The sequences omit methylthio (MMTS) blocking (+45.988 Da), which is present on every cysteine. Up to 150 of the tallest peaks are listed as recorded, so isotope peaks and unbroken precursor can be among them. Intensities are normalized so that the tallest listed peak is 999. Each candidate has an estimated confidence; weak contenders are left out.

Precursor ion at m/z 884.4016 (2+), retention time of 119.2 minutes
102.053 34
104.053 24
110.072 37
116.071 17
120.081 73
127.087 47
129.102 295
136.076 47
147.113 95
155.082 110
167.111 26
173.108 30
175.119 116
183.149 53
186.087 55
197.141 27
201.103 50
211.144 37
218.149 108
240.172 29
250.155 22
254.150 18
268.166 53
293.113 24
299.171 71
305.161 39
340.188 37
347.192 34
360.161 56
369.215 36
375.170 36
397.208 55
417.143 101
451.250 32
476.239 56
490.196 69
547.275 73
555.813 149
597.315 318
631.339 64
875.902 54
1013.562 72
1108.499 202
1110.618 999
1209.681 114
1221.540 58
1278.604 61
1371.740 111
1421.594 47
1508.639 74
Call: KMDDGLGCLEIAEEAK (0.99)
Mods: only the fixed ones
Molecular formula: C72H122N18O27S3
Monoisotopic mass: 1766.7889 Da
Precursor error: -0.1 ppm
Intensity explained: 29%
From protein: Myosin-9 (MYH9, P14105)
Protein positions: 1372-1387
Organism: Gallus gallus
Measured neutral mass: 1766.789 Da
Order not fixed by the main ion series: K1-M2, G5-L6, G7-I11
Assignments:
m/z 147.113: y1
m/z 218.149: y2
m/z 347.192: y3
m/z 476.239: y4
m/z 547.275: y5
m/z 1108.499: y10
m/z 1278.604: y12
m/z 1508.639: y14
m/z 375.170: b3
m/z 490.196: b4
m/z 1221.540: b11
m/z 1421.594: b13
m/z 129.102: y1-H2O
m/z 875.902: precursor-NH3(2+)
m/z 104.053: immonium M

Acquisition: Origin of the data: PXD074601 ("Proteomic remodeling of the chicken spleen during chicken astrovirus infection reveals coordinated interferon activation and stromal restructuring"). Taxonomy: Gallus gallus. Sample conditions: strain: specific-pathogen-free White Leghorn; material: spleen; time: 4 days post-infection. Proteins were cut into peptides with trypsin. The spectra were recorded on Q Exactive.